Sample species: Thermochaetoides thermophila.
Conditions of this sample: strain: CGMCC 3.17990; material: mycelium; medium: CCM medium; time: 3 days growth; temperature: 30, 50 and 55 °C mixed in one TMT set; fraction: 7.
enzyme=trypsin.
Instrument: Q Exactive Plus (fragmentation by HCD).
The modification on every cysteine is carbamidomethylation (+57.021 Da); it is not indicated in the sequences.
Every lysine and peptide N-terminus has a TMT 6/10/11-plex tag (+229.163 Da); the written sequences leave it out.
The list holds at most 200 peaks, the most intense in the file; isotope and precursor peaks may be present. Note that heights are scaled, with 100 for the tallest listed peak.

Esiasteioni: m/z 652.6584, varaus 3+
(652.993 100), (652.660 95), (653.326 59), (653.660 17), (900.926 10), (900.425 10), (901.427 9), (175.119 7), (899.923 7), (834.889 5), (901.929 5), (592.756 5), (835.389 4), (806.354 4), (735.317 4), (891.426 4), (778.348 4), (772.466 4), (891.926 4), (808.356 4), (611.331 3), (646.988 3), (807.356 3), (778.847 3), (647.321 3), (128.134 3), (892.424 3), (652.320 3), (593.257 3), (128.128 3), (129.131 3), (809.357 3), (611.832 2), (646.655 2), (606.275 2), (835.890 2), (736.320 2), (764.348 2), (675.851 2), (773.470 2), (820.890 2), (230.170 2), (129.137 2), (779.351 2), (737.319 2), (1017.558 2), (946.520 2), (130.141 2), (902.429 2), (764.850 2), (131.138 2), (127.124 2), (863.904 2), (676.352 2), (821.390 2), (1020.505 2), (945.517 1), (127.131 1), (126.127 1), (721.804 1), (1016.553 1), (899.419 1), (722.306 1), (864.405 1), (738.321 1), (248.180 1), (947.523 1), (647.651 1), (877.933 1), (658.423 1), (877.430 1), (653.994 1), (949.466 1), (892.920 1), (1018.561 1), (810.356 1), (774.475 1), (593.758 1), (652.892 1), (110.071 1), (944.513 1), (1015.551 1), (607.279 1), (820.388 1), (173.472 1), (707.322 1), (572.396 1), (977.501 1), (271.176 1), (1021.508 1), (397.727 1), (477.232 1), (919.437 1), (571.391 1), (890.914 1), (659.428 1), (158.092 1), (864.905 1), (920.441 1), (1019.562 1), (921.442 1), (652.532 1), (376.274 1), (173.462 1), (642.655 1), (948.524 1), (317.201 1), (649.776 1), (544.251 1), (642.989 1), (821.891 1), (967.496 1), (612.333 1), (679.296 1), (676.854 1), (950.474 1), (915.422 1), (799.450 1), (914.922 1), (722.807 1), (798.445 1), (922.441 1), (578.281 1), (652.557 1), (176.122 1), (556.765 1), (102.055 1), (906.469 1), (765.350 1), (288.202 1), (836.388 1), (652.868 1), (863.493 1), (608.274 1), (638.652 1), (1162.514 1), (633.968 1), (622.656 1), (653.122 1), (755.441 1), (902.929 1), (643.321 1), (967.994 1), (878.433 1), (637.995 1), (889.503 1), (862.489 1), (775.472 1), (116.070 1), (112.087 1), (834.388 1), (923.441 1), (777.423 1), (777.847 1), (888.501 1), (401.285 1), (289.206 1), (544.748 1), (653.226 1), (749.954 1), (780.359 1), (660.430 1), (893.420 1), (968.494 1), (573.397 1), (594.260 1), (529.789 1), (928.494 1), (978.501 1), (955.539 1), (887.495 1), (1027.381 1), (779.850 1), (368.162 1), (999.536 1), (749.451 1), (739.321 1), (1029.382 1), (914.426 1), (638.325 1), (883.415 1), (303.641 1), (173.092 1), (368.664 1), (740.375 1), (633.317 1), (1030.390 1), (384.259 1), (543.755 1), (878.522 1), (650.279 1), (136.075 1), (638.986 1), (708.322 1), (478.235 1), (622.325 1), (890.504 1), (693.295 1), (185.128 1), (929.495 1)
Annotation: no assignments
Proposed sequence: none found
Neutral mass: 1954.953 Da